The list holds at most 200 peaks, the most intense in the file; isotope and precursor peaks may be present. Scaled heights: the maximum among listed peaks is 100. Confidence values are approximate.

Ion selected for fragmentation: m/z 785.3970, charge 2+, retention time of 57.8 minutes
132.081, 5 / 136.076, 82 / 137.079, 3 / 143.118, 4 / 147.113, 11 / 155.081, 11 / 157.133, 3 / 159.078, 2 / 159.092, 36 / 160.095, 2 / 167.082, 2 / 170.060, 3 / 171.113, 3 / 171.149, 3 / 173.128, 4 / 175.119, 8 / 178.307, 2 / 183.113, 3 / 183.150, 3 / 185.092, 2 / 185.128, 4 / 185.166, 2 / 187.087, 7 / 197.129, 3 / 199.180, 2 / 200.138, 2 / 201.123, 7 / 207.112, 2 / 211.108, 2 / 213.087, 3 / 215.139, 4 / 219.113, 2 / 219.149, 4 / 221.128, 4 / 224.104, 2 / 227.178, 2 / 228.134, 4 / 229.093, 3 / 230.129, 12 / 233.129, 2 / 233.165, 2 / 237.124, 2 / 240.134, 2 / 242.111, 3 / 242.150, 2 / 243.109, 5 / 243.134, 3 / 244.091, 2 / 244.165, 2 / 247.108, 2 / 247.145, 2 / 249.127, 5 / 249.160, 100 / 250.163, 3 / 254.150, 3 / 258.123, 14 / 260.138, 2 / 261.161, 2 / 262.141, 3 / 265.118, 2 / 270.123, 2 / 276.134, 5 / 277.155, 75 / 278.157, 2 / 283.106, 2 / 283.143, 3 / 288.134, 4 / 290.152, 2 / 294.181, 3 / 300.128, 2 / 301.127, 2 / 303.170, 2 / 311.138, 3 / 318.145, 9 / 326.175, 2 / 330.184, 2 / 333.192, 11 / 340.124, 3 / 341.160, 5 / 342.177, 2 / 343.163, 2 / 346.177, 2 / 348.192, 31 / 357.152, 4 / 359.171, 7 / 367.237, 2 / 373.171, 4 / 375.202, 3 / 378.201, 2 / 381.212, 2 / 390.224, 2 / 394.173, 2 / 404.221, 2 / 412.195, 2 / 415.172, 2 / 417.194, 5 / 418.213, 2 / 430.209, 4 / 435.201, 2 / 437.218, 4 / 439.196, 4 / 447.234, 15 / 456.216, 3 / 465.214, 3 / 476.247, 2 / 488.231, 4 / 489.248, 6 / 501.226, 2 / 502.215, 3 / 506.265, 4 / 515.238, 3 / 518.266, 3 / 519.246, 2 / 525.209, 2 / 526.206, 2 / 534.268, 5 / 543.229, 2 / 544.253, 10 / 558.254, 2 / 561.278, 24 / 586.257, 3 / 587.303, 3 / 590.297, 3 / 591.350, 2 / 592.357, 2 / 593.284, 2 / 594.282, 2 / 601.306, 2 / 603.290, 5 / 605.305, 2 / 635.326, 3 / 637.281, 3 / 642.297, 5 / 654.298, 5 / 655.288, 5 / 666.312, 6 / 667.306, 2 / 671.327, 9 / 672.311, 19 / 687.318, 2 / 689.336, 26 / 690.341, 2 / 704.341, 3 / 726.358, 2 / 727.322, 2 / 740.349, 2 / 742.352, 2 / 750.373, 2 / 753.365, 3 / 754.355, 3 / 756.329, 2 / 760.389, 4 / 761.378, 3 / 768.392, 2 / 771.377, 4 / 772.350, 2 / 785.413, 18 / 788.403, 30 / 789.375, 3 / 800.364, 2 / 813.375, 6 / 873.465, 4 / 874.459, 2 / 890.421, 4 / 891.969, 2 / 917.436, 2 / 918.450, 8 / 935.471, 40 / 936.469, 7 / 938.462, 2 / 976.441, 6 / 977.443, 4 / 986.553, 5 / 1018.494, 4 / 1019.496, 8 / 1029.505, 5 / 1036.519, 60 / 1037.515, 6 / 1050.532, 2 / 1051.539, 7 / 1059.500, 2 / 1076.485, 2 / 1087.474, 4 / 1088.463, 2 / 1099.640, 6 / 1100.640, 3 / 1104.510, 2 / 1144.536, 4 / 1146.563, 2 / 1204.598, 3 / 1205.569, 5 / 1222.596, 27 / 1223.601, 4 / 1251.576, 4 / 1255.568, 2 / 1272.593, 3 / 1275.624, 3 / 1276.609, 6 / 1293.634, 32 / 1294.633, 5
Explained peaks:
y1 +K	147.113
y2 +W	333.192
y3 +N	447.234
y4 +N	561.278
y5 +Q	689.336
y6 +V	788.403
y7 +F	935.471
y8 +T	1036.519
y9 +W	1222.596
y10 +A	1293.634
b2 +YL	277.155
b3 +A	348.192
b4 +W	534.268
y3-17	430.209
y4-17	544.253
y5-17	672.311
y6-17	771.377
y7-17	918.450
y8-17	1019.496
y9-18	1204.598
y9-17	1205.569
y9-17^2	603.290
y10-18	1275.624
y10-17	1276.609
b3-18	330.184
a2	249.160
internal-LA-28	157.133
internal-LA	185.128
internal-VQ-28	200.138
internal-FV-28	219.149
internal-VQ	228.134
internal-NN	229.093
internal-AW-28	230.129
internal-QN	243.109
internal-FV	247.145
internal-AW	258.123
internal-WT-28	260.138
internal-WT-18	270.123
internal-WT	288.134
internal-NW	301.127
internal-AWT-18	341.160
internal-VQN	342.177
internal-QNN	357.152
internal-AWT	359.171
internal-FVQ	375.202
internal-NNW	415.172
internal-WTF-18	417.194
internal-WTF	435.201
internal-VQNN	456.216
internal-TFVQ	476.247
internal-FVQN	489.248
internal-QNNW	543.229
imm. Y	136.076
imm. W	159.092
imm. Y M+1	137.079
imm. W M+1	160.095
a2 M+1	250.163
b2 M+1	278.157
y5 M+1	690.341
y7 M+1	936.469
y8 M+1	1037.515
y9 M+1	1223.601
y10 M+1	1294.633
Putative IDs:
  YLAWTFVQNNWK: 99%
PTMs: none; Monoisotopic mass: 1568.7776 Da; Mass error: +1.2 ppm; Cleavages seen: 10 of 11; Observed mass: 1568.779 Da; Order taken from the database: Y1-L2

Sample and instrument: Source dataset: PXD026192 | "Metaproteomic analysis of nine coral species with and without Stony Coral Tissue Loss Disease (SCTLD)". The sample: organism: Meandrina meandrites; material: coral nubbin (tissue with skeleton). The digest was prepared with trypsin. The instrument used was Orbitrap Fusion Lumos.